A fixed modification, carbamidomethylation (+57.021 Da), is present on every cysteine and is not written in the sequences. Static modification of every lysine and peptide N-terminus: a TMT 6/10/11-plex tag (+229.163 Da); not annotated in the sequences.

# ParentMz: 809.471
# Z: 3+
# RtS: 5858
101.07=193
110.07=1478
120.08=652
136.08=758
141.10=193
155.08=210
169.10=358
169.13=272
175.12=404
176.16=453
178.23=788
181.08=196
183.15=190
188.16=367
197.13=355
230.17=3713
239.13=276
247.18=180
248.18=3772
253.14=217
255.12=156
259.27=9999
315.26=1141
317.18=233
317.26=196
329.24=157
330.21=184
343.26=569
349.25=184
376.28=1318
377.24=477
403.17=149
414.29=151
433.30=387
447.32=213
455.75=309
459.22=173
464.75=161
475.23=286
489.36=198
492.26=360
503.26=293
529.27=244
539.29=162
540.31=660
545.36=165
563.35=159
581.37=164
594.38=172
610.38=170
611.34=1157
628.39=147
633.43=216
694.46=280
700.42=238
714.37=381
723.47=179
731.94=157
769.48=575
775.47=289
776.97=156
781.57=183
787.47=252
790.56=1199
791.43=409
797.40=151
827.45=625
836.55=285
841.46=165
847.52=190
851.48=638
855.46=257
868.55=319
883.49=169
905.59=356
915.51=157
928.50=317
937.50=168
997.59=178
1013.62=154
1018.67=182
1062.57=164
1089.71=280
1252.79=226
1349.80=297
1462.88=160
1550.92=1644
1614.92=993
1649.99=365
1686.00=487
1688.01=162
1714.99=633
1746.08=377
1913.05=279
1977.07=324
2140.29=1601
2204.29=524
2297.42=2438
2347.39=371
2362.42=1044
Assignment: IM[Oxidation]TM[Oxidation]LLIMEALDKGK (90%)
Modified residues: oxidation on M2 and oxidation on M4; Chemical formula: C99[13C]12H195N20[15N]3O29S3; Explained intensity: 18%; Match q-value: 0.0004; Observed mass: 2425.391 Da
Annotated peaks: 230.17 (tag ion), 376.28 (y1), 790.56 (y3), 315.26 (a1), 343.26 (b1), 433.30 (y2), 905.59 (y4), 1349.80 (y8), 1089.71 (y6), 787.47 (b5-CH4SO), 1018.67 (y5), 545.36 (y6^2), 1462.88 (y9), 563.35 (a3), 731.94 (y9^2)

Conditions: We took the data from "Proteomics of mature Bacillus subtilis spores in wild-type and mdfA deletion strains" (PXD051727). Source species: Bacillus subtilis PY79. Enzymatic digestion was performed using trypsin. Source instrument: Orbitrap Fusion.